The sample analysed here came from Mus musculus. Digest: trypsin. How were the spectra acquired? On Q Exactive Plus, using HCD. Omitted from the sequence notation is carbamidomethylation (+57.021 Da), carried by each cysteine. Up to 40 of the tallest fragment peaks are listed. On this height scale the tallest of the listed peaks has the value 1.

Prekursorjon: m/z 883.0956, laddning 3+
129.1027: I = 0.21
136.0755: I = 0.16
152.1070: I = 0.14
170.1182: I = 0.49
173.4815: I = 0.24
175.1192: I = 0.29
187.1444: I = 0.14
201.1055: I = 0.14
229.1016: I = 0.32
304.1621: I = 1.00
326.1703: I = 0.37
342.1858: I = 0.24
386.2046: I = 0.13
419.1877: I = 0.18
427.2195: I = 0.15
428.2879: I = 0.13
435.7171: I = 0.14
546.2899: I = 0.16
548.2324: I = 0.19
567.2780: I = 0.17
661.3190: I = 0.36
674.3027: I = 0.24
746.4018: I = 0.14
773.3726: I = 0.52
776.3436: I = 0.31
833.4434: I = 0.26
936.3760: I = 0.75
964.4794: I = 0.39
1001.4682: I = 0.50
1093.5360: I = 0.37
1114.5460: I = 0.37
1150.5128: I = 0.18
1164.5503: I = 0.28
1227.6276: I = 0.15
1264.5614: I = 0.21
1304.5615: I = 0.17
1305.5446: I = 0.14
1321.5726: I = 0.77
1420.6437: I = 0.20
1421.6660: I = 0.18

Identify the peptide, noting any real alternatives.
VKDTDDVPMILVGNK[hydroxyisobutyryl]CDLEDER
Confidence: fairly high

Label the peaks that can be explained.
y2+	304.1621
y10+	1321.5726
y7+	936.3760
b7+	773.3726
b9+	1001.4682
b10+	1114.5460
b3-NH3+	326.1703
y5+	661.3190
internal-PM	229.1016
y6+	776.3436
y1+	175.1192
b6+	674.3027
internal-PMI	342.1858
y9+	1264.5614
y11+	1420.6437
y4+	548.2324
y3+	419.1877
y8+	1150.5128
y10-NH3+	1304.5615
b11+	1227.6276
b4-NH3+	427.2195
internal-PM-CO	201.1055
b8++	435.7171
internal-GNK[hydroxyisobutyryl]	386.2046

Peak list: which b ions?
b6, b7, b8, b9, b10 and b11.